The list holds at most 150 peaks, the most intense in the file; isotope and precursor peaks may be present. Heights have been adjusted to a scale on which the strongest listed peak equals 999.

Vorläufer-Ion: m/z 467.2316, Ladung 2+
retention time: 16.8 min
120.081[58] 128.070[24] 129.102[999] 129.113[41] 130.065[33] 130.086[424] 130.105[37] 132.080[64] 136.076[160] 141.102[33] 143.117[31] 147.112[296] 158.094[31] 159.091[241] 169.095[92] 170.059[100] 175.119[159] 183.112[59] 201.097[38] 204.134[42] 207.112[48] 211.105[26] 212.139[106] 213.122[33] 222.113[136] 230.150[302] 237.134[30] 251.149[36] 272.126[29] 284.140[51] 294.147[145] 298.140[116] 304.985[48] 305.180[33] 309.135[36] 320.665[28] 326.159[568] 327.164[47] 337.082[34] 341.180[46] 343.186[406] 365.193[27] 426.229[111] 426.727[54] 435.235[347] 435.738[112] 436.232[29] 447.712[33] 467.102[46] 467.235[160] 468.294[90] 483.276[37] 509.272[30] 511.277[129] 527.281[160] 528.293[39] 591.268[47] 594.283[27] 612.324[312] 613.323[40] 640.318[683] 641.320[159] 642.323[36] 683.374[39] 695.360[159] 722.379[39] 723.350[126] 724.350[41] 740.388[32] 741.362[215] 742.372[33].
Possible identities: {"WRPAEM(+15.99)K": "high"}
Modifications: oxidation on M6
Chemical formula: C41H64N12O11S
Monoisotopic mass: 932.4538 Da
Explained intensity: 68%
Protein: Ubiquitin carboxyl-terminal hydrolase 47 (Usp47, Q8BY87)
Residues: 1233-1239
Organism: Mus musculus
Observed mass: 932.449 Da
Matched peaks: 147.112 y1, 294.147 y2, 343.186 b2, 511.277 b4, 640.318 b5, 320.665 b5++, 129.102 y1-H2O, 130.086 y1-NH3, 230.150 y2-CH4SO, 527.281 y5-CH4SO, 326.159 b2-NH3, 723.350 b6-CH4SO, 612.324 a5, 435.235 precursor-CH4SO++, 467.235 precursor++, 298.140 internal-PAE, 129.113 Imm-R, 159.091 Imm-W, 327.164 b2-NH3 isotope, 435.738 precursor-CH4SO++ isotope, 613.323 a5 isotope, 641.320 b5 isotope, 642.323 b5 2nd isotope, 724.350 b6-CH4SO isotope

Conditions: Sample origin: Mus musculus. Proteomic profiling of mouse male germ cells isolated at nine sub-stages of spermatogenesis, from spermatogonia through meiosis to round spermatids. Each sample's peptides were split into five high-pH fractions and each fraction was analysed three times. Proteins were cut into peptides with trypsin. The measurements used Q Exactive HF as the mass spectrometer and HCD for fragmentation.